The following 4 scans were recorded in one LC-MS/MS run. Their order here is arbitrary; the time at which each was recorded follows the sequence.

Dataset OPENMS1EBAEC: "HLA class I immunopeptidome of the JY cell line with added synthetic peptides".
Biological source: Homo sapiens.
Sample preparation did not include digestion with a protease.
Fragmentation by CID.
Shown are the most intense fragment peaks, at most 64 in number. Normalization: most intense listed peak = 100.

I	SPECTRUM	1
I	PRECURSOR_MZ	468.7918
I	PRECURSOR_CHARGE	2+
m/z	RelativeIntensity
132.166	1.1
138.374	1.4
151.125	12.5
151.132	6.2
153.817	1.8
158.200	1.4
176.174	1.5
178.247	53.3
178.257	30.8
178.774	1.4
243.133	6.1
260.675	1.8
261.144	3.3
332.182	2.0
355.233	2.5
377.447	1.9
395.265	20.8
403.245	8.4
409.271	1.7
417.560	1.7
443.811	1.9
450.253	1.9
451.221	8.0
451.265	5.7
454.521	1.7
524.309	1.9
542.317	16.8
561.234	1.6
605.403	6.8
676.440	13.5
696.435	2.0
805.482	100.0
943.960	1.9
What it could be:
1. LPALPLAEL, 0.99
Ion assignments: 805.48 b_8 | 395.27 b_4 | 542.32 y_5 | 676.44 b_7 | 605.40 b_6 | 243.13 y_2-H2O | 261.14 y_2 | 332.18 y_3 | 524.31 y_5-H2O
tR = 86.9 min

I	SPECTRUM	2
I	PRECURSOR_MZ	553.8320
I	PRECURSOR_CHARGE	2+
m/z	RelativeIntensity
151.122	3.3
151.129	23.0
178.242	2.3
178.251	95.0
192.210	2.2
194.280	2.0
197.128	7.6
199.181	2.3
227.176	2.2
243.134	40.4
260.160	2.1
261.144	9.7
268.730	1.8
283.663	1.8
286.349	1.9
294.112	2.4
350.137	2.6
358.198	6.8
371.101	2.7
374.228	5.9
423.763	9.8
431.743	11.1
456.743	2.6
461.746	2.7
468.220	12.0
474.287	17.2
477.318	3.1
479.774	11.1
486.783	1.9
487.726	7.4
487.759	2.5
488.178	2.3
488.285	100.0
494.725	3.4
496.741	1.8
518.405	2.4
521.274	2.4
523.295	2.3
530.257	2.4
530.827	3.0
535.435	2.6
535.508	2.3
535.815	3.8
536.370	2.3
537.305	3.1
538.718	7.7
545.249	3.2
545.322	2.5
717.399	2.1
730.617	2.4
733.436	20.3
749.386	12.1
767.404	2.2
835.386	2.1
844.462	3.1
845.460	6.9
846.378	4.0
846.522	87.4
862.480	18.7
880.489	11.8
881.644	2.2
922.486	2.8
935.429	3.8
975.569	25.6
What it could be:
1. ILIHQQIEL, 0.99
Ion assignments: 488.29 b_8^2+ | 846.52 b_7 | 243.13 y_2-H2O | 975.57 b_8 | 733.44 b_6 | 862.48 y_7-H2O | 880.49 y_7 | 479.77 b_8-NH3^2+ | 431.74 y_7-H2O^2+ | 423.76 b_7^2+ | 261.14 y_2 | 374.23 y_3 | 477.32 b_4 | 545.32 parent-NH3^2+ | 199.18 a_2 | 767.40 y_6 | 227.18 b_2
tR = 57.5 min

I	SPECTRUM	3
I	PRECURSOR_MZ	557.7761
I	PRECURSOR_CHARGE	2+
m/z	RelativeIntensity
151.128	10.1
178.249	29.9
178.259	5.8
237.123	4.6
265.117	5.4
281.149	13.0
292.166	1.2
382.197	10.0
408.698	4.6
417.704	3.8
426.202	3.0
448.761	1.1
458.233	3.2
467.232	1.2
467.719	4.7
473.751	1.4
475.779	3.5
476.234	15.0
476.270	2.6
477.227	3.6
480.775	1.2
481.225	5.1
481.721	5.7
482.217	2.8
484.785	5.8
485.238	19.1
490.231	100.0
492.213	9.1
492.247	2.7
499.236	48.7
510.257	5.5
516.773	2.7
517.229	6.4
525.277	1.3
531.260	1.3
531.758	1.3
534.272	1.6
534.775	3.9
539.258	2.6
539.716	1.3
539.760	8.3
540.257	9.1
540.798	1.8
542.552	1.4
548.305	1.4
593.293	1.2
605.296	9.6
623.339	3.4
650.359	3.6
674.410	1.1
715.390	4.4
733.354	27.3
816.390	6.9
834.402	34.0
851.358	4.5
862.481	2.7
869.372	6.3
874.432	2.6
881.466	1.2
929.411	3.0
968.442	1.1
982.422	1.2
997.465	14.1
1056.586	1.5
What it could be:
1. KM(+15.99)SELQTYV, 0.99
Ion assignments: 490.23 b_8-H2O^2+ | 499.24 b_8^2+ | 834.40 b_7 | 733.35 b_6 | 997.47 b_8 | 281.15 y_2 | 382.20 y_3 | 605.30 b_5 | 492.21 b_4 | 816.39 b_7-H2O | 510.26 y_4 | 265.12 internal TY | 237.12 internal TY-CO | 408.70 b_7-H2O^2+ | 417.70 b_7^2+ | 623.34 y_5 | 492.25 y_4-H2O | 968.44 y_8-H2O
tR = 38.2 min

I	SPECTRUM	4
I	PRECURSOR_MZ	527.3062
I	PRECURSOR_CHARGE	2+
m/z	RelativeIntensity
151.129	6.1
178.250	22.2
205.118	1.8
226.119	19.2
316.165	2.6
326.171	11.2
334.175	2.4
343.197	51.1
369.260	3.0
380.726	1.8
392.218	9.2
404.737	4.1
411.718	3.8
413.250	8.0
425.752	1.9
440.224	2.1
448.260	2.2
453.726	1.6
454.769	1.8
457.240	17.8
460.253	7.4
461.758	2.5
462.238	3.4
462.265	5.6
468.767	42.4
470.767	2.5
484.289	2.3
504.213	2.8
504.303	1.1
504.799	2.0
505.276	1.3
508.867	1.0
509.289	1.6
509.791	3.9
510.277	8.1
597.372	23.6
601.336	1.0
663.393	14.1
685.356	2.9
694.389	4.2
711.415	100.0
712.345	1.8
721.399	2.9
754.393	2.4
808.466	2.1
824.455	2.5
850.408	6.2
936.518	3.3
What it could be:
1. RVLDINPQV, 0.99
Ion assignments: 711.42 b_6 | 343.20 y_3 | 468.77 b_8^2+ | 597.37 b_5 | 226.12 internal PQ | 457.24 y_4 | 326.17 y_3-NH3 | 460.25 b_8-NH3^2+ | 694.39 b_6-NH3 | 404.74 b_7^2+ | 936.52 b_8 | 369.26 b_3 | 685.36 y_6 | 484.29 b_4 | 808.47 b_7
tR = 49.7 min